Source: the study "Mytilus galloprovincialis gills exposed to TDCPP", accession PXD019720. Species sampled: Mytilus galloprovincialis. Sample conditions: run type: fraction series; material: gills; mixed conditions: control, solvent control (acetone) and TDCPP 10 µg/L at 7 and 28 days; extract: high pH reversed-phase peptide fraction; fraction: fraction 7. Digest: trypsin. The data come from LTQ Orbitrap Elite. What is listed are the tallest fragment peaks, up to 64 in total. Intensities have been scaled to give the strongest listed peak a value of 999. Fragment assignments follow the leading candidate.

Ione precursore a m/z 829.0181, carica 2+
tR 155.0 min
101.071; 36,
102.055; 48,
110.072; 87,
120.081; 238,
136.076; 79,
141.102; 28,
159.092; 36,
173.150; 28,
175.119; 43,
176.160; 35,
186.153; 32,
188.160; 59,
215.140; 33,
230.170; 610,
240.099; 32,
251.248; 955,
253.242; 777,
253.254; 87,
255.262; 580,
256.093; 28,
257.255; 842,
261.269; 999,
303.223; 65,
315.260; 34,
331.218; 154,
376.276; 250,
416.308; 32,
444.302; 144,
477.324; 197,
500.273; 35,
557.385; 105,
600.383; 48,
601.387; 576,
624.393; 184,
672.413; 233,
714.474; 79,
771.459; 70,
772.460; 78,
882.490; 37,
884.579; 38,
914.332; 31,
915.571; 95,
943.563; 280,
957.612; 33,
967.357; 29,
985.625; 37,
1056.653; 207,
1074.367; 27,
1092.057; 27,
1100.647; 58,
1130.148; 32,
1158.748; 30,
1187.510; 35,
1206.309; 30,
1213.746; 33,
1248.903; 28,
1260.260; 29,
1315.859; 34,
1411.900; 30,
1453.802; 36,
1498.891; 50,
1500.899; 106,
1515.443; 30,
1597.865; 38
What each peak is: 376.276: y1; 601.387: y3; 714.474: y4; 884.579: y6; 985.625: y7; 1100.647: y8; 1213.746: y9; 331.218: b1; 444.302: b2; 557.385: b3; 672.413: b4; 943.563: b7; 1056.653: b8; 303.223: a1; 416.308: a2; 915.571: a7; 101.071: Q immonium; 230.170: whole tag
Hits:
1. (+229.16)-TLIDTGLLPQK(+229.16) (confidence 99%)
Mods: a TMT 6/10/11-plex tag on the N-terminus and a TMT 6/10/11-plex tag on K11; Elemental formula: C70[13C]8H135N15[15N]2O21; Theoretical neutral mass: 1656.0228 Da; Precursor mass error: -0.7 ppm; Share of listed intensity explained: 32%; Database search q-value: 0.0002; From protein: Receptor-interacting serine/threonine-protein kinase 1 (MGAL_10B040088, A0A8B6D6Q9); Organism: Mytilus galloprovincialis; Precursor neutral mass: 1656.022 Da